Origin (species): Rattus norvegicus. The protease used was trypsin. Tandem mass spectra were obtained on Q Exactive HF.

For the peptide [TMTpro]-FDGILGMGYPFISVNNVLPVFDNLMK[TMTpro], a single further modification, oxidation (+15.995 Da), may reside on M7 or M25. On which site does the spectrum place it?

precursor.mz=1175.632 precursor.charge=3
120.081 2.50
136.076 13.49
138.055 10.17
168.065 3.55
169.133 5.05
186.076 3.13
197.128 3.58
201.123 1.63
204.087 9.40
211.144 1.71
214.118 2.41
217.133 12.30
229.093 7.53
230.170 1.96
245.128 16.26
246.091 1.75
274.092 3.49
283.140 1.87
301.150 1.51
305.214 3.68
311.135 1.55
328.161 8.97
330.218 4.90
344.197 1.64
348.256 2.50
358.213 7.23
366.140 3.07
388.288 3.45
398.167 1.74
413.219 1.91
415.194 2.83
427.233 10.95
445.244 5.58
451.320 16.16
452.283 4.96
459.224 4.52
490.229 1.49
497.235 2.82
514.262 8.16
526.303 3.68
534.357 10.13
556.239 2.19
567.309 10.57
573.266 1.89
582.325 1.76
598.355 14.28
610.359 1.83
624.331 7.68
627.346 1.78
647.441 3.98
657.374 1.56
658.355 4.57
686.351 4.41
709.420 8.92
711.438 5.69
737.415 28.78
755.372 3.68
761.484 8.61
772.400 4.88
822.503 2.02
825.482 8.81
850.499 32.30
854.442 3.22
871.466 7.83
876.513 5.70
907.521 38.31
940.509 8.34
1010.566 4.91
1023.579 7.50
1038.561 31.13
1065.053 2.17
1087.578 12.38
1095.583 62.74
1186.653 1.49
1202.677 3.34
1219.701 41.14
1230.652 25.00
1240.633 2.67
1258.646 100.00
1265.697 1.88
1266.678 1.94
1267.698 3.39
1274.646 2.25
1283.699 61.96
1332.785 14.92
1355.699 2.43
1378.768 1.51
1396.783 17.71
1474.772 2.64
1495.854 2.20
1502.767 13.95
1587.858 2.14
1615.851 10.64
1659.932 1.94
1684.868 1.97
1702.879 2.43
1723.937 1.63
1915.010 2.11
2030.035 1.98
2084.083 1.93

Position of the modification: M25. Written out: [TMTpro]-FDGILGMGYPFISVNNVLPVFDNLM[Oxidation]K[TMTpro]. Judged by b8 at 1095.583, b9 at 1258.646 and y8 at 1283.699, the fit is to M25 and not to M7.

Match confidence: 99%
Ion assignments: 1258.646 -> b9; 1095.583 -> b8; 1283.699 -> y8; 1219.701 -> y8-CH4SO; 907.521 -> b6; 850.499 -> b5; 1038.561 -> b7; 737.415 -> b4; 1230.652 -> a9; 1396.783 -> y9; 245.128 -> int PF; 451.320 -> y1; 1332.785 -> y9-CH4SO; 598.355 -> y2; 1502.767 -> b11; 136.076 -> immonium Y; 1087.578 -> y6; 217.133 -> int PF-CO; 427.233 -> int VNNV; 1615.851 -> b12; 567.309 -> b2; 534.357 -> y2-CH4SO; 328.161 -> int VNN; 709.420 -> a4; 825.482 -> y4; 761.484 -> y4-CH4SO; 940.509 -> y5; 624.331 -> b3; 229.093 -> int NN; 1023.579 -> y6-CH4SO; 358.213 -> int PFI; 876.513 -> y5-CH4SO; 711.438 -> y3; 445.244 -> int PFIS; 169.133 -> int PV-CO; 452.283 -> b1; 1010.566 -> a7; 658.355 -> int PFISVN; 459.224 -> int PVFD; 686.351 -> int PVFDNL; 647.441 -> y3-CH4SO; 305.214 -> cleaved tag; 197.128 -> int PV; 415.194 -> int SVNN; 1240.633 -> b9-H2O; 1474.772 -> a11; 120.081 -> immonium F; 1355.699 -> b10; 1702.879 -> b13; 214.118 -> int VN; 1495.854 -> y10; 1587.858 -> a12; 822.503 -> a5; 2030.035 -> b16; 1684.868 -> b13-H2O; 1659.932 -> y12-CH4SO; 1266.678 -> y8-NH3; 573.266 -> int PVFDN; 1265.697 -> y8-H2O; 283.140 -> int SVN-H2O; 246.091 -> int GMG; 211.144 -> int LP; 344.197 -> int PVF; 201.123 -> int IS; 1723.937 -> y12; 301.150 -> int SVN; 1378.768 -> y9-H2O; 1186.653 -> y7; 490.229 -> int FDNL